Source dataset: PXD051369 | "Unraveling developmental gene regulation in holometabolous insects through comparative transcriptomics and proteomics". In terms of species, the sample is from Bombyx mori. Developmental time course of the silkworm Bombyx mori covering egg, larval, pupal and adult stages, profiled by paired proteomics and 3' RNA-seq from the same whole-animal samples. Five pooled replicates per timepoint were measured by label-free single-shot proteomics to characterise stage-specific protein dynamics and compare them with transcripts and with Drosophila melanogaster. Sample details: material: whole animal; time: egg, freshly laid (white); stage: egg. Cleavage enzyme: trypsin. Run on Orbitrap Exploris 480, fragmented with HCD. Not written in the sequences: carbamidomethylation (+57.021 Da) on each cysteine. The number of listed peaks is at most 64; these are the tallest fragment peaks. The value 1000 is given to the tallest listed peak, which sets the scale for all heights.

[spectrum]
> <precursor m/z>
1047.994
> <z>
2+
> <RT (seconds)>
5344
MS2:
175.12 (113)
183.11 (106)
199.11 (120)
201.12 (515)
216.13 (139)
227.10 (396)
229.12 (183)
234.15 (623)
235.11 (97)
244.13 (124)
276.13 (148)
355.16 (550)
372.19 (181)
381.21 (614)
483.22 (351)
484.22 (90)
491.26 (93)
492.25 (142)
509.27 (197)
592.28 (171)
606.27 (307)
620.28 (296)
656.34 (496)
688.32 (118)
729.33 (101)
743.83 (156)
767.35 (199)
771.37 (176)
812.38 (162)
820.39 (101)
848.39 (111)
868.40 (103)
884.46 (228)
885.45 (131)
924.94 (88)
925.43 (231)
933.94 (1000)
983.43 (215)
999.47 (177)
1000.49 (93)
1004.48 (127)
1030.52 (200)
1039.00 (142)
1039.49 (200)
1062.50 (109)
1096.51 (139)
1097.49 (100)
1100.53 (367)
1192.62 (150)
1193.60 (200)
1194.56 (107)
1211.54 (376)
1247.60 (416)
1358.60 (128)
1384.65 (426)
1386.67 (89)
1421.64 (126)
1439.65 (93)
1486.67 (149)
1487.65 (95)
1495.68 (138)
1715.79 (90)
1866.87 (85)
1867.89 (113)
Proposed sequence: EVPEQQHFTDLDFQFSK [high]
PTMs: none
Formula: C95H135N23O31
Bonds covered: 11 of 16
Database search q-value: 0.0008
Source protein: Egg-specific protein (693022, Q17219)
Position in protein: 525-541
Species: Bombyx mori
Cleavage: one end was not made by the enzyme
Residues whose order the peaks leave open: E1-V2, P3-Q6, S16-K17
Peaks accounted for: y_15 2+ = 933.94 | y_2 = 234.15 | y_3 = 381.21 | int PEQ = 355.16 | a_2 = 201.12 | y_5 = 656.34 | y_11 = 1384.65 | y_10 = 1247.60 | int PE = 227.10 | b_10 = 1211.54 | y_9 = 1100.53 | int PEQQ = 483.22 | b_10 2+ = 606.27 | int PEQQH = 620.28 | y_15-NH3 2+ = 925.43 | y_7 = 884.46 | p-NH3 2+ = 1039.49 | int PEQQHF = 767.35 | y_4 = 509.27 | b_2 = 229.12 | y_8 = 999.47 | y_6 = 771.37 | y_13-NH3 2+ = 812.38 | int FQ = 276.13 | p-H2O 2+ = 1039.00 | y_4-NH3 = 492.25 | y_2-H2O = 216.13 | b_9 = 1096.51 | y_12-NH3 = 1495.68 | b_12-H2O = 1421.64 | int PE-CO = 199.11 | y_15 iso1 = 1867.89 | b_7 = 848.39 | a_7 = 820.39 | int FS = 235.11 | b_12 = 1439.65 | y_4-H2O = 491.26 | y_15-H2O 2+ = 924.94 | y_15 = 1866.87